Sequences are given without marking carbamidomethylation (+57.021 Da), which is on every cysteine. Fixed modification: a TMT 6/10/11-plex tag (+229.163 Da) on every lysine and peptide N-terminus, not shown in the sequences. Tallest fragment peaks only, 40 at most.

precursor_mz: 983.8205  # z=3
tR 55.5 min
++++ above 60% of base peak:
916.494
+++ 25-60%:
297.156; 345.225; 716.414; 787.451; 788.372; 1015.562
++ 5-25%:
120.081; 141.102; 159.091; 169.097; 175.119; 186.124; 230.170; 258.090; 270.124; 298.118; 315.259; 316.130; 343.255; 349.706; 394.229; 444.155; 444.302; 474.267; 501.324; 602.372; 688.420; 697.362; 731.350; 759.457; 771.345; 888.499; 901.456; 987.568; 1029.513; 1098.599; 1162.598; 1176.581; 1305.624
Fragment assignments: b7 = 916.494 | b5 = 716.414 | y7 = 788.372 | b8 = 1015.562 | b6 = 787.451 | int PAQ = 297.156 | y3 = 345.225 | whole tag = 230.170 | b1 = 343.255 | y1 = 175.119 | a7 = 888.499 | y10 = 1176.581 | y6 = 731.350 | y8 = 901.456 | b4 = 602.372 | b2 = 444.302 | b9 = 1162.598 | b3 = 501.324 | W immonium = 159.091 | b9-CH4SO = 1098.599 | int WE = 316.130 | a1 = 315.259 | y7-NH3 = 771.345 | a8 = 987.568 | int GPCE = 444.155 | int PA = 169.097 | a6 = 759.457 | int PA-CO = 141.102 | y9 = 1029.513 | F immonium = 120.081 | int PC = 258.090 | y11 = 1305.624 | y4 = 474.267 | int WE-H2O = 298.118 | a5 = 688.420
Top candidate: ITGTNAEVM(ox)PAQWEFQIGPCEGIR
Confidence: almost certain
From protein: Glutamine synthetase (Glul, P09606) | Position in protein: 190-213 | Organism: Rattus norvegicus | Measured neutral mass: 2948.440 Da | Residues the ladder does not order: P10-W13, P19-C20, G22-I23

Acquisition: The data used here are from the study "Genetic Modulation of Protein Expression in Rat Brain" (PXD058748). The sample was sourced from Rattus norvegicus. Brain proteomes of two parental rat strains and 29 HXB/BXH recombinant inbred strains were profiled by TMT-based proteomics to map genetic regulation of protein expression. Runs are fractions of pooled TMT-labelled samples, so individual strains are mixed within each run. Sample conditions: material: whole brain. The peptides result from digestion with trypsin. The instrument was Orbitrap Fusion, and the fragmentation method was HCD.